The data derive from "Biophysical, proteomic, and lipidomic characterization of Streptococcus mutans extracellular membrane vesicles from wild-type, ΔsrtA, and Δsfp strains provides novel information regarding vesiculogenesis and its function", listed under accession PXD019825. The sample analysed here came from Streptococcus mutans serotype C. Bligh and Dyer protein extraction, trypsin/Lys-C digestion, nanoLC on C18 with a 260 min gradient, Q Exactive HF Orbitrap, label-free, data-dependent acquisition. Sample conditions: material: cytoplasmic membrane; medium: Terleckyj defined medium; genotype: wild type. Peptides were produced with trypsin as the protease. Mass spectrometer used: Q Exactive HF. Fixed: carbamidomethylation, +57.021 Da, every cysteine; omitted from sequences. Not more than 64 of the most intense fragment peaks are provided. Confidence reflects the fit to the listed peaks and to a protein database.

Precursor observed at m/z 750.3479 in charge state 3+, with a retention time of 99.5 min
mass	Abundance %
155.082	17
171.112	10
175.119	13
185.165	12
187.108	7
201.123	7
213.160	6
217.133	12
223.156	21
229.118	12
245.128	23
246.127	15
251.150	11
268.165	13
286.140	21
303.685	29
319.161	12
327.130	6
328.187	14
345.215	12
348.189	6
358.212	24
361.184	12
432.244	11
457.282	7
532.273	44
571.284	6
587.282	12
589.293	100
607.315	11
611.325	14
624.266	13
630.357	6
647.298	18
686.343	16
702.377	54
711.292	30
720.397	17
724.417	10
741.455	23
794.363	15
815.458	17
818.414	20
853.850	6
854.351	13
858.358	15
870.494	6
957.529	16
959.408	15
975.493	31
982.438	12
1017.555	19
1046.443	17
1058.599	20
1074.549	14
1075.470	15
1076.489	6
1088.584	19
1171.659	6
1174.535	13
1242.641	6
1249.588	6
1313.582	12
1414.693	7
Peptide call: NDPFLVSYPGLSTFSSNM[Oxidation]EK (90%)
PTMs: oxidation on M18
Error: -6.2 ppm
Intensity explained: 18%
Bonds covered: 9 of 19
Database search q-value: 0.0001
Measured neutral mass: 2248.022 Da
Stretches of unproven order: N1-P3, F4-L5, S7-Y8, P9-L11, S16-K20
Explained peaks: y6 at 711.292, y6-64 at 647.298, y9 at 1046.443, b6 at 686.343, y7 at 858.358, y7-64 at 794.363, y8 at 959.408, y5 at 624.266, b5 at 587.282, y9-64 at 982.438, y12 at 1313.582, b3 at 327.130
Likely also present: GIDVQFNEGDVVCIIGPSGSGK (3+), giving b2 at 171.112, b3 at 286.140, y6 at 532.273, y7 at 589.293, y8 at 702.377, y9 at 815.458, y10 at 975.493, y11 at 1074.549, b10 at 1075.470, b11 at 1174.535